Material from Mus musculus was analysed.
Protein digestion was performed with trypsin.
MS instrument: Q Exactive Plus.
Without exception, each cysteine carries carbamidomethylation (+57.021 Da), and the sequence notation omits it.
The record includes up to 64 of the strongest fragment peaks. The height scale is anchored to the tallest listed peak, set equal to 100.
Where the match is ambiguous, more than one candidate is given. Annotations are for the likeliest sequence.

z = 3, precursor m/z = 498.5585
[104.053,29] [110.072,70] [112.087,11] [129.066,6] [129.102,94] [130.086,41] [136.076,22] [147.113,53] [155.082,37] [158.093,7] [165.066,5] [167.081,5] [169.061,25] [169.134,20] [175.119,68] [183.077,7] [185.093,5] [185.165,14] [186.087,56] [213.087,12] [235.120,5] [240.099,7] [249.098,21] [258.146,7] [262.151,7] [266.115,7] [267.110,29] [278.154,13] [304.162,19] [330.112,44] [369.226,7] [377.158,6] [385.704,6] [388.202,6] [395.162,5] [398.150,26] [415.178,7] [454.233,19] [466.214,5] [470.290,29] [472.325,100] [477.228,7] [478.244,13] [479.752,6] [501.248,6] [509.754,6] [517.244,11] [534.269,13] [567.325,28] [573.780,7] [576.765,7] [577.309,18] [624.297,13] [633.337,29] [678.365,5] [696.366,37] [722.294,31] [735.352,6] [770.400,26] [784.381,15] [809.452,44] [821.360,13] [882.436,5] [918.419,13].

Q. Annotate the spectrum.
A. [(104.053, "imm. M"), (110.072, "imm. H"), (129.102, "y1-H2O"), (130.086, "y1-NH3"), (147.113, "y1"), (155.082, "a2"), (165.066, "b2-H2O"), (183.077, "b2"), (266.115, "b3-CH4SO"), (278.154, "y2"), (330.112, "b3"), (385.704, "y6 2+"), (388.202, "y3-H2O"), (454.233, "y7 2+"), (477.228, "p-CH4SO 3+"), (509.754, "y8-NH3 2+"), (517.244, "y4-NH3"), (534.269, "y4"), (573.780, "y9-H2O 2+"), (633.337, "y5"), (770.400, "y6")]

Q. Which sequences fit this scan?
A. [Gln->pyro-Glu]-QAM[Oxidation]EQHHVQQMK
How sure: confident, 99%
Next best: none in contention

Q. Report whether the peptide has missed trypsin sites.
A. Zero missed sites.

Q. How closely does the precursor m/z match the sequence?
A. Since the calculated m/z is 498.5590, the error works out to -1.0 ppm.